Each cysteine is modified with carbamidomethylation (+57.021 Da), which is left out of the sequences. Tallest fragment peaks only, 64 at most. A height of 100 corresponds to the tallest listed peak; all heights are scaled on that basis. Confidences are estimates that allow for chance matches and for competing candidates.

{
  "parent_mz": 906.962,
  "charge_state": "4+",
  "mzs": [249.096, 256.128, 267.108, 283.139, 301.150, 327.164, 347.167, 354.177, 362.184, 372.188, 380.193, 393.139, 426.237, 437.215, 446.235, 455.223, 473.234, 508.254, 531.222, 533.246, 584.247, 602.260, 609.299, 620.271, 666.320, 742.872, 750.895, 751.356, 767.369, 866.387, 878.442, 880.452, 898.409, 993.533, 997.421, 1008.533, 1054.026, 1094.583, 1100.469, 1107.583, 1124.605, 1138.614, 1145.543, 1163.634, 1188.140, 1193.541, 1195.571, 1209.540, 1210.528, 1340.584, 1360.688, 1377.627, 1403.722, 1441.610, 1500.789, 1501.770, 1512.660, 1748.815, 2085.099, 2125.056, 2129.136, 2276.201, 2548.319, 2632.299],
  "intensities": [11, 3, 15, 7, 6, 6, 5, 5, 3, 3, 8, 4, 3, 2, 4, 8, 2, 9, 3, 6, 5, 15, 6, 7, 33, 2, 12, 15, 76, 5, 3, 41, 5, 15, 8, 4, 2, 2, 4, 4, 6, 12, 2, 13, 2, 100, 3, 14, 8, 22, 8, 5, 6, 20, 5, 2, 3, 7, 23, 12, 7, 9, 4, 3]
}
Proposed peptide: EHLQQDYADKLDAVLKEQPPAGANLLTGYAEAR (confidence 0.90)
PTMs: none | Explained intensity: 40% | Cleavages seen: 13 of 32 | Order not shown by the fragments: E1-H2, Q5-D9, K10-Q18, P20-A23, A30-R33
Fragment assignments: y7 (767.369), y8 (880.452), y6 (666.320), y9 (993.533), b2 (267.108), y15(2+) (750.895), b18 (2125.056), b2-18 (249.096), b4 (508.254), b3 (380.193), y14 (1403.722), y5 (609.299), y15 (1500.789), y4 (446.235), y10 (1107.583), b9 (1100.469), b24 (2632.299), b3-18 (362.184), b18-18(2+) (1054.026)

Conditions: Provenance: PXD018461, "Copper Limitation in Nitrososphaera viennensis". The sample was taken from Nitrososphaera viennensis EN76. Experimental condition: strain: EN76; material: cells; treatment: copper limitation (TETA chelator); time: 13 days; extract: TRIzol protein extract. The peptides result from digestion with trypsin. The measurements were made on Q Exactive Plus. The software merged each recognised isotope cluster into one peak at charge 1.